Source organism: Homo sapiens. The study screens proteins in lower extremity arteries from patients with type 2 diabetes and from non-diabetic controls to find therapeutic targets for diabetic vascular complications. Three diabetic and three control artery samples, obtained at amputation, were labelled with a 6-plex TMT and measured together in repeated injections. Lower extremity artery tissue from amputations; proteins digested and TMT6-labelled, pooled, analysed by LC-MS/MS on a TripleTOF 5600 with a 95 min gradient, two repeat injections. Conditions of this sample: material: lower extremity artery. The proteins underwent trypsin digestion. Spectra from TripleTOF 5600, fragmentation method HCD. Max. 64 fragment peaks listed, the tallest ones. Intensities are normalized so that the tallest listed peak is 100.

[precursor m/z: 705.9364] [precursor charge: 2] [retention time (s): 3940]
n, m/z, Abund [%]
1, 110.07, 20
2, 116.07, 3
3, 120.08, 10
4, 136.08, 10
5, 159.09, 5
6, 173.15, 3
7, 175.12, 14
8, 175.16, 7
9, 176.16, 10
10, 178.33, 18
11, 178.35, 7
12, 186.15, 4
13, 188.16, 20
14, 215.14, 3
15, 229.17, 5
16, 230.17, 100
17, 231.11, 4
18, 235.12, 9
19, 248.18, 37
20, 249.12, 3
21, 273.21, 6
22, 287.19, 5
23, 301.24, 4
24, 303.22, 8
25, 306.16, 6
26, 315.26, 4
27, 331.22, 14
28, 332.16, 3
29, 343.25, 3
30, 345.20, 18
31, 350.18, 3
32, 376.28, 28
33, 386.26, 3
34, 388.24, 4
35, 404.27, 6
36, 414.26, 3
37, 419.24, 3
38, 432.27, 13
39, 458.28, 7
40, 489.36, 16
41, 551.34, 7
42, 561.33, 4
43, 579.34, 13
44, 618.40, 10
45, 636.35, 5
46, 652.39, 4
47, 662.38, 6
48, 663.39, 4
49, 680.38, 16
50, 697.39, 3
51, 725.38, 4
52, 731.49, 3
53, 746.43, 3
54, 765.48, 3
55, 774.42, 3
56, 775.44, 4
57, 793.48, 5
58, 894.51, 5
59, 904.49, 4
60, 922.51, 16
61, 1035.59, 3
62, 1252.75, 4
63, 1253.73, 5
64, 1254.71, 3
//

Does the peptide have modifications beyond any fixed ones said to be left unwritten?
Yes (a TMT 6/10/11-plex tag on the N-terminus and a TMT 6/10/11-plex tag on K8).

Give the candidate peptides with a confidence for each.
- [+229.1629]-TTFTIEIK[+229.1629], almost certain, 99%

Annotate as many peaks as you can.
immonium F 120.08
intact tag 230.17
a1 303.22
b1 331.22
y1 376.28
a2 404.27
b2-H2O 414.26
b2 432.27
y2 489.36
a3 551.34
b3-H2O 561.33
b3 579.34
y3 618.40
a4 652.39
b4-H2O 662.38
b4 680.38
y4 731.49
a6 894.51
b6-H2O 904.49
b6 922.51
b7 1035.59

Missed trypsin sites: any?
Count: 0.

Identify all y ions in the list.
y1, y2, y3 and y4.